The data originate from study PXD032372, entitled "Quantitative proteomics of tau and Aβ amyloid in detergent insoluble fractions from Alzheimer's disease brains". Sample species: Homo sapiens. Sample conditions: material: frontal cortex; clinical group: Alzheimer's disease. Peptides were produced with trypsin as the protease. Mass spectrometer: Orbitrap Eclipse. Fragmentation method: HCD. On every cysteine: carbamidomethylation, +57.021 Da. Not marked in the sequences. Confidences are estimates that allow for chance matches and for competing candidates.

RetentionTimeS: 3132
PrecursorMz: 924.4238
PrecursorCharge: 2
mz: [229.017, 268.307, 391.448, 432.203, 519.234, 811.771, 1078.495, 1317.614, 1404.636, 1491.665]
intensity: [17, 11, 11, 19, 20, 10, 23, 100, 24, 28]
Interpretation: AGVESSPAADTTELSPCR (probable, 90%)
Mods: only the fixed ones
Chemical formula: C74H122N22O31S
Calculated mass: 1846.8367 Da
Mass error: -2.0 ppm
Bond coverage: 6 of 17
From protein: Ras-specific guanine nucleotide-releasing factor 2 (RASGRF2, O14827)
Neutral mass: 1846.833 Da
Fragment annotation:
432.203 → y3
519.234 → y4
1078.495 → y9
1317.614 → y12
1404.636 → y13
1491.665 → y14